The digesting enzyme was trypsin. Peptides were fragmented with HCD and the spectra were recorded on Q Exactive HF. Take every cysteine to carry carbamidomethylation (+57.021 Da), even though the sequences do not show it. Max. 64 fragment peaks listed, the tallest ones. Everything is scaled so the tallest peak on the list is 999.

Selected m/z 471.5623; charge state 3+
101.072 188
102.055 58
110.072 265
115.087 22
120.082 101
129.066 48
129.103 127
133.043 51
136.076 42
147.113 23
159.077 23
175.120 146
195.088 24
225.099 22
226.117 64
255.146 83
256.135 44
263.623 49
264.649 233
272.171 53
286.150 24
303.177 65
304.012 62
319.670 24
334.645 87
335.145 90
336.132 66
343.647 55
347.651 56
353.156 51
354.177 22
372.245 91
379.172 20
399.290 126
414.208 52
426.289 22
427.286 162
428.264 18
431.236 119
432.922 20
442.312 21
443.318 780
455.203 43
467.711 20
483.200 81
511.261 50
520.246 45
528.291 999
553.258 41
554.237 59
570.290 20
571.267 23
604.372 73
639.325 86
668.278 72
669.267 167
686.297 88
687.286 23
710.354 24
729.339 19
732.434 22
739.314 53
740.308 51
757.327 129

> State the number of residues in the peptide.
Length: 12 residues.

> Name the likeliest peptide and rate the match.
QSHFADAQPQQR
Match probability: 0.99
Other candidates: none in contention

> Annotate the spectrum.
528.291 = y4; 110.072 = immonium H; 264.649 = y4 2+; 101.072 = a1; 669.267 = b6-NH3; 175.120 = y1; 757.327 = b7; 431.236 = y3; 120.082 = immonium F; 335.145 = b3-H2O; 686.297 = b6; 334.645 = b6-H2O 2+; 639.325 = y5-NH3; 483.200 = b4-NH3; 668.278 = b6-H2O; 336.132 = b3-NH3; 303.177 = y2; 226.117 = int(QP); 554.237 = b5-NH3; 343.647 = b6 2+; 739.314 = b7-H2O; 414.208 = y3-NH3; 740.308 = b7-NH3; 353.156 = b3; 511.261 = y4-NH3; 256.135 = y4-NH3 2+; 553.258 = b5-H2O; 286.150 = y2-NH3; 710.354 = y6-NH3; 571.267 = b5; 225.099 = int(SH); 354.177 = y9 3+; 379.172 = b7 2+; 729.339 = a7